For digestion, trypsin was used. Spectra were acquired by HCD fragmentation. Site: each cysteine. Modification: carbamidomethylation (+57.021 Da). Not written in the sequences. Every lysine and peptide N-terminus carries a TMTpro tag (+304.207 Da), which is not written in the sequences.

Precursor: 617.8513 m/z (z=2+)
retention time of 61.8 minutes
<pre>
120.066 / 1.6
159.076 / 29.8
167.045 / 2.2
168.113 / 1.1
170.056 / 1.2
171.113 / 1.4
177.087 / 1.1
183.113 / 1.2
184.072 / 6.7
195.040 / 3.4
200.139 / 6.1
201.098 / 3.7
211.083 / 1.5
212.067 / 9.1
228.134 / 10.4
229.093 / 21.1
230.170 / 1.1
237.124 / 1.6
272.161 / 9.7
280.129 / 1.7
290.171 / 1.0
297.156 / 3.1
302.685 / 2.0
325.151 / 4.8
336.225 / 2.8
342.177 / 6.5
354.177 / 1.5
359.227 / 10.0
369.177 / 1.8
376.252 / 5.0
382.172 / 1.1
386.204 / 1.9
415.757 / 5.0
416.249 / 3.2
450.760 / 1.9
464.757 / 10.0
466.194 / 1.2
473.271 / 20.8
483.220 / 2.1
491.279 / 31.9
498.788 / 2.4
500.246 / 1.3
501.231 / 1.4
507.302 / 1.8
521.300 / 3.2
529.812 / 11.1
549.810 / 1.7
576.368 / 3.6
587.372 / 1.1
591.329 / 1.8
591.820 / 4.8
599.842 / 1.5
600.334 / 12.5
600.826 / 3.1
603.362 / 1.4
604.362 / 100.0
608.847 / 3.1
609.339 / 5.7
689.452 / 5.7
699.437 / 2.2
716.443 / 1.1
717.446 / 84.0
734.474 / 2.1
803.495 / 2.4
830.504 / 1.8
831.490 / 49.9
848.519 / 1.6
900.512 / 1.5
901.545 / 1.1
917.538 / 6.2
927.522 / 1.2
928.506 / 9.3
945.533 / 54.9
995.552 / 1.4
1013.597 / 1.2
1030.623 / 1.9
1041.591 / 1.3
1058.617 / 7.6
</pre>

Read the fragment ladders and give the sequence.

With m/z 617.8513 and charge 2+, the precursor has a neutral mass of 1233.688 Da.

y series, read from the C-terminus, beginning at water plus a proton (19.018):
y1 120.066: +101.048 = T
y2 177.087: +57.021 = G
y3 290.171: +113.084 = L/I
Subtract the last y ion from the whole peptide (MH+): 944.52 = unidentified residues

b series from the N-terminal end, starting value H+ (1.007):
b1 376.252: +375.245 = A with the terminal +304.21
b2 491.279: +115.027 = D
b3 604.362: +113.083 = L/I
b4 717.446: +113.084 = L/I
b5 831.490: +114.044 = N
b6 945.533: +114.043 = N
b7 1058.617: +113.084 = L/I
Mass difference, last b ion to MH+ minus H2O: 158.07 = maybe A + S, or G + T; order not shown

The peptide in the match is ADLINNLGT, at 1233.689 Da by calculation. The masses do not tell L from I, so that choice is not read from the ladders.

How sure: 0.99
Assigned peaks: 120.066 y(1), 159.076 y(2)-H2O, 171.113 int(LG), 177.087 y(2), 200.139 int(IN-CO), 201.098 int(NN-CO), 228.134 int(IN), 229.093 int(NN), 272.161 y(3)-H2O, 290.171 y(3), 342.177 int(INN), 376.252 b(1), 386.204 y(4)-H2O, 473.271 b(2)-H2O, 491.279 b(2), 500.246 y(5)-H2O, 501.231 y(5)-NH3, 576.368 a(3), 604.362 b(3), 608.847 p-H2O 2+, 609.339 p-NH3 2+, 689.452 a(4), 699.437 b(4)-H2O, 717.446 b(4), 803.495 a(5), 831.490 b(5), 917.538 a(6), 927.522 b(6)-H2O, 928.506 b(6)-NH3, 945.533 b(6), 1030.623 a(7), 1041.591 b(7)-NH3, 1058.617 b(7)